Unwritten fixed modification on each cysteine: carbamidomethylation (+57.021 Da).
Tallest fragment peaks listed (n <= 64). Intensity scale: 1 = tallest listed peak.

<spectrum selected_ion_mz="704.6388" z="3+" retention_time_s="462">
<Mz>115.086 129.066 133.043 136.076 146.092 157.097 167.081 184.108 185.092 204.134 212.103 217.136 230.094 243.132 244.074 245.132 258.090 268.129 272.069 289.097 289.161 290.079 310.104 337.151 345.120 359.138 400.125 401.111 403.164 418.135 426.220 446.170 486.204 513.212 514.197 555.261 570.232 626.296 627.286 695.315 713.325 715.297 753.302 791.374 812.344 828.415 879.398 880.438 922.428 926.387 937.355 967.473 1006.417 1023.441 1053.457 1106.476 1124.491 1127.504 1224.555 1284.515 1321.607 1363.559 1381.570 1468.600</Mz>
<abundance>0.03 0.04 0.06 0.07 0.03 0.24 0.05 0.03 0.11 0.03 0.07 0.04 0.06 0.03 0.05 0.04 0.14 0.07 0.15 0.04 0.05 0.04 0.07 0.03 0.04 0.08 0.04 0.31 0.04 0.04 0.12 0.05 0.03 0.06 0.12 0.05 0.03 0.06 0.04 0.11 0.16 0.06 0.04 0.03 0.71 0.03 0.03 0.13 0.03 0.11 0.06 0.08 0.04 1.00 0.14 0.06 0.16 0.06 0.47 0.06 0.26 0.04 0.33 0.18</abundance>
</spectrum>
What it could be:
1. QCELLSPCTPNPCEHGGR: 99%
Modifications: only the fixed ones; Formula: C84H134N28O30S3; Precursor mass error: -1.8 ppm; Bond coverage: 13 of 17; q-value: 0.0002; Measured neutral mass: 2110.895 Da
Ions assigned: y9+ 1023.441, y7+ 812.344, y12+ 1381.570, b3-NH3+ 401.111, y13+ 1468.600, b6-H2O+ 713.325, y10+ 1124.491, b2-NH3+ 272.069, internal PC 258.090, y4+ 426.220, b4-NH3+ 514.197, y8+ 926.387, internal PCT 359.138, internal PN 212.103, b4-H2O+ 513.212, y10-H2O+ 1106.476, y11+ 1284.515, b5-H2O+ 626.296, y6+ 715.297, imm C(cam) 133.043, internal PC-CO 230.094, internal SPCT 446.170, y3+ 289.161, y5+ 555.261, b3-H2O+ 400.125, b3+ 418.135, y9-NH3+ 1006.417, y12-H2O+ 1363.559, b2+ 289.097, internal CEL 403.164, internal CE 290.079, internal SPC 345.120, internal EL 243.132, internal PCTPN 570.232, internal PN-CO 184.108
Looks chimeric with: SPPCSPSYDLTGK (2+, m/z 704.83): b2+ 185.092, y2+ 204.134, y8+ 880.438, y9+ 967.473, y10+ 1127.504, y11+ 1224.555, y12+ 1321.607

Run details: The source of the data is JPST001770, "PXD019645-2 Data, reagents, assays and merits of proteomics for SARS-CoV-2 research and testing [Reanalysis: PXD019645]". The protein sample was treated with trypsin for digestion. Instrument: Orbitrap Fusion Lumos.